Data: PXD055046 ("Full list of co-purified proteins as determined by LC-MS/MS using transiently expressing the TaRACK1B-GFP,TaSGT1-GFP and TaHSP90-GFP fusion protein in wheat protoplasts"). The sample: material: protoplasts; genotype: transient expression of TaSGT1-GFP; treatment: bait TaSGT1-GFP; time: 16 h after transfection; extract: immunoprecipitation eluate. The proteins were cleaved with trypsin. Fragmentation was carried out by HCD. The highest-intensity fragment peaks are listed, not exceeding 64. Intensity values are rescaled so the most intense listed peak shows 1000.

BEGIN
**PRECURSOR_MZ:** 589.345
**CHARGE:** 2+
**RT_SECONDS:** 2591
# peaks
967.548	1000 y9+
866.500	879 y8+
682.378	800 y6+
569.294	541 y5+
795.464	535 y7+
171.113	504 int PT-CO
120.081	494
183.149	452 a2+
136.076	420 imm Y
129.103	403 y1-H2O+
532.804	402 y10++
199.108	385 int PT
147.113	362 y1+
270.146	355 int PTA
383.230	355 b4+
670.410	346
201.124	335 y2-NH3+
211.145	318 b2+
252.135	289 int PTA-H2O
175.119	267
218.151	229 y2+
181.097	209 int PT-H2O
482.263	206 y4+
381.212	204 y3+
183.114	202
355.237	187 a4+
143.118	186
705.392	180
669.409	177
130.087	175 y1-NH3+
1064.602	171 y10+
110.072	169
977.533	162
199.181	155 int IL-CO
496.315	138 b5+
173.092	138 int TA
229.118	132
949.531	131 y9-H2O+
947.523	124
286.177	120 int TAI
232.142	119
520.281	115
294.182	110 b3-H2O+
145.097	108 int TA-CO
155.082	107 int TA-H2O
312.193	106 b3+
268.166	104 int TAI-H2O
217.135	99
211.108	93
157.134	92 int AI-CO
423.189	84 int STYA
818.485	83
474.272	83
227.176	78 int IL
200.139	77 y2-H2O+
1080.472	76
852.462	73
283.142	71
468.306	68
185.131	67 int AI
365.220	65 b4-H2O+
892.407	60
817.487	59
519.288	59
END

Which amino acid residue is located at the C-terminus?
Lysine, i.e. K.

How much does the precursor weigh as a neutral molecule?
A neutral mass of 1176.675 Da follows from (m/z − 1.00728) × 2.

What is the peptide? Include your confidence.
1) LPTAILSTYAK (99%)

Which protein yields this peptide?
26S proteasome non-ATPase regulatory subunit 1 homolog (CAMPLR22A2D_LOCUS4300, A0A7H4LM40), residues 845 to 855 (other genes whose proteins hold it: 9).